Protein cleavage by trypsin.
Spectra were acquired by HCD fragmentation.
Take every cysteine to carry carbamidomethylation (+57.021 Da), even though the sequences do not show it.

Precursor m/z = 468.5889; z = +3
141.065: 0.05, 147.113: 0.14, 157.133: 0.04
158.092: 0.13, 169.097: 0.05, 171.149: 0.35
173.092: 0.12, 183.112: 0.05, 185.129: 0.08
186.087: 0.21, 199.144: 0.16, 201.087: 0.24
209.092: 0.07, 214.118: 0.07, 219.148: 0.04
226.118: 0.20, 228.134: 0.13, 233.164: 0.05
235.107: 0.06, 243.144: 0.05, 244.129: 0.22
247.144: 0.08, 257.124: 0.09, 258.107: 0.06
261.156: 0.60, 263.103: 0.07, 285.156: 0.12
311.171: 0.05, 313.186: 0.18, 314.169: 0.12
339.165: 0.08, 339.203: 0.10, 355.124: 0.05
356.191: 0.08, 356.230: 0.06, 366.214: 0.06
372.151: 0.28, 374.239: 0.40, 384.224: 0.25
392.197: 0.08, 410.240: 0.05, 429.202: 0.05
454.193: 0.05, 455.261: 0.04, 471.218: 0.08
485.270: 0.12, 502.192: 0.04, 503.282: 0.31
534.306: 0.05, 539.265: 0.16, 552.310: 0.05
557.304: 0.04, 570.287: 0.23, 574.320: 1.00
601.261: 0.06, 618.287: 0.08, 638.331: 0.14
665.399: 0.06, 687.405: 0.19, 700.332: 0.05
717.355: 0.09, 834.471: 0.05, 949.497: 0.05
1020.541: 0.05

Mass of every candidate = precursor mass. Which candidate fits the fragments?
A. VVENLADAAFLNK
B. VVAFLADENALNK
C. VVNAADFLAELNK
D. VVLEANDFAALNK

VVNAADFLAELNK, listed as C. How many b and y ions does each candidate match? 4 for A, 4 for B, 15 for C and 4 for D.

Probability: 99%
Peaks accounted for: y1 (147.113) | internal LA-CO (157.133) | internal NA-CO (158.092) | a2 (171.149) | internal AE-CO (173.092) | internal LA (185.129) | internal NA (186.087) | b2 (199.144) | internal AE (201.087) | internal VN (214.118) | internal DF-CO (235.107) | y2-H2O (243.144) | y2-NH3 (244.129) | internal NAA (257.124) | internal AAD (258.107) | y2 (261.156) | internal DF (263.103) | b3 (313.186) | internal LAE (314.169) | internal VNAA (356.191) | y3-H2O (356.230) | b4-H2O (366.214) | internal NAAD (372.151) | y3 (374.239) | b4 (384.224) | b5 (455.261) | y4-H2O (485.270) | y4 (503.282) | b6 (570.287) | y5 (574.320) | y6 (687.405) | b7-NH3 (700.332) | b7 (717.355) | y7 (834.471) | y8 (949.497) | y9 (1020.541)
Apparently also in the isolation window: QVGVPALVVFMNK [z=3] - b2 (228.134) | b3 (285.156) | y3 (392.197) | y4 (539.265) | b6 (552.310) | y5 (638.331) | b7 (665.399)